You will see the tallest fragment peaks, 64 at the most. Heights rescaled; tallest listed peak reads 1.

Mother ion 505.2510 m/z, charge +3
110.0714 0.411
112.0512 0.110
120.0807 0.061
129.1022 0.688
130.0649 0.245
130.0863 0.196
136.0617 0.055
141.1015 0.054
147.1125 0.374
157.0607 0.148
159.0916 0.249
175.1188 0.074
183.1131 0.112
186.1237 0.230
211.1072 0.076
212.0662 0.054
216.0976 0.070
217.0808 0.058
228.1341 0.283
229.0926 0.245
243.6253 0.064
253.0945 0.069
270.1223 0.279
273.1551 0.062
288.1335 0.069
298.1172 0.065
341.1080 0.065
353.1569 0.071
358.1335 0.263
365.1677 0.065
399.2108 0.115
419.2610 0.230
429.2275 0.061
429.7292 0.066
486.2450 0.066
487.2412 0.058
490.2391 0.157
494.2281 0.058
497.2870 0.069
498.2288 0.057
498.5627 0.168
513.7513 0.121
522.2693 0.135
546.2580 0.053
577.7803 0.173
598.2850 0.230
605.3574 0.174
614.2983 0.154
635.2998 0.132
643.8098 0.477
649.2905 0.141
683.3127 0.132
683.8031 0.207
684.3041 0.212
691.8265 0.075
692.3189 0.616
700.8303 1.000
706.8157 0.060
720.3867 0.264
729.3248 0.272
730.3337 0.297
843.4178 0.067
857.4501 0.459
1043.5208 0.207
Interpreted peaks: 700.8303: y12(2+); 129.1022: y1-H2O; 692.3189: y12-NH3(2+); 643.8098: y11(2+); 857.4501: y8; 110.0714: immonium H; 147.1125: y1; 228.1341: b2; 720.3867: y7; 358.1335: internal NNE; 159.0916: immonium W; 229.0926: internal NN; 186.1237: internal GK; 419.2610: y4; 1043.5208: y9; 130.0863: y1-NH3; 605.3574: y6; 577.7803: y10-H2O(2+); 522.2693: y9(2+); 635.2998: y11-NH3(2+); 513.7513: y9-NH3(2+); 211.1072: b2-NH3; 691.8265: y12-H2O(2+); 253.0945: internal HD; 429.7292: y8(2+) M+1; 273.1551: internal SGK; 429.2275: y8(2+)
Proposed peptide: INNEWHDSVSGKK
Match confidence: 99%
Modifications: none
Chemical formula: C65H100N20O22
Monoisotopic mass: 1512.7321 Da
Share of listed intensity explained: 63%
Cleavages seen: 8 of 12
Stretches of unproven order: N3-E4, S8-V9, S10-K12

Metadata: The sample was sourced from Homo sapiens. Sample details: run type: fraction series; strain: Hep3B; material: cells; health: hepatocellular carcinoma; method: Q Exactive, data-dependent LC-MS/MS; fraction: fraction 2. These are HCD spectra.